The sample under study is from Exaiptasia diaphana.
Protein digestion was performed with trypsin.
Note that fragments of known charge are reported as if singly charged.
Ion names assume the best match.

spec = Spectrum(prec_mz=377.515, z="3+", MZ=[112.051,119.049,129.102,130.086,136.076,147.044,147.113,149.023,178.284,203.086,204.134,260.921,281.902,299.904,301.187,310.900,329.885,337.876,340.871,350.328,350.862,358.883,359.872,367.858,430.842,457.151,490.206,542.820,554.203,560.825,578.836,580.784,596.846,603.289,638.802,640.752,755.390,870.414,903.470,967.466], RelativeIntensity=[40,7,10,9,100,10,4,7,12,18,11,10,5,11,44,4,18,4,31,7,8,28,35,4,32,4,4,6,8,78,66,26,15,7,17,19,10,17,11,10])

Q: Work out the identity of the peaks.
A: 129.10: y1-18 | 130.09: y1-17 | 136.08: imm. Y | 147.11: y1 | 204.13: y2 | 301.19: y3 | 457.15: internal DGHM[Oxidation] | 554.20: internal PDGHM[Oxidation] | 755.39: y7 | 870.41: y8 | 903.47: y9-64 | 967.47: y9

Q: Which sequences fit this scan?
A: YPDGHM[Oxidation]IPGK, almost certain

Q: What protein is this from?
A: Uncharacterized protein (A0A913Y0X3), residues 139 to 148.

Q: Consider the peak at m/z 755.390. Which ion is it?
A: You are looking at y7 at m/z 755.390, which corresponds to the last 7 residues (GHMIPGK), charge 1+.

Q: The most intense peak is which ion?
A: Ion imm. Y is the peak at m/z 136.076: the immonium ion of tyrosine.